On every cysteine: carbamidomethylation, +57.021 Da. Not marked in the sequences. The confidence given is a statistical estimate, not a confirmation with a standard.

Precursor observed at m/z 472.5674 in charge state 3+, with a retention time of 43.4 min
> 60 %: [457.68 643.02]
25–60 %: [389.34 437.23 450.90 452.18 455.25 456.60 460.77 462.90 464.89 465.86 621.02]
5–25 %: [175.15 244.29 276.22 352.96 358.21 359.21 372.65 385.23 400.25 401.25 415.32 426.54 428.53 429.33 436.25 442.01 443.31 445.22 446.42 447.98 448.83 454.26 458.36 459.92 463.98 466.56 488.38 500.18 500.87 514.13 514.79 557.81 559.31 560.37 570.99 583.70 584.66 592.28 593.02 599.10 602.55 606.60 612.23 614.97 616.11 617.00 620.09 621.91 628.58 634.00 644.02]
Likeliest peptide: MGLTSESIAVITR + a calcium ion in place of two protons (+37.947 Da) (site open) (confidence 90%)
Measured neutral mass: 1414.680 Da
Peaks accounted for: 643.02 -> y12^2+ | 464.89 -> b9^2+ | 389.34 -> y3 | 559.31 -> y5 | 372.65 -> b7^2+ | 514.13 -> b10^2+ | 488.38 -> y4 | 175.15 -> y1 | 557.81 -> y10^2+ | 560.37 -> y5 13C | 276.22 -> y2 | 570.99 -> b11^2+ | 385.23 -> b4-H2O

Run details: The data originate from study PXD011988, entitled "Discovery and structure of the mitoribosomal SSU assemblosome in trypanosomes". The biological material was derived from Trypanosoma brucei brucei TREU927. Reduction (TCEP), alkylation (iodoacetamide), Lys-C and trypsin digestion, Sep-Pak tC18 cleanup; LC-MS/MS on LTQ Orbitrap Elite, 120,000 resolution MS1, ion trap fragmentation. Experimental condition: strain: TREU927; material: affinity-purified mitoribosomal small subunit assembly intermediate. Enzyme used for proteolysis: trypsin. Mass spectrometer: LTQ Orbitrap Elite. Fragment masses are of low resolution, good to about 0.5 m/z.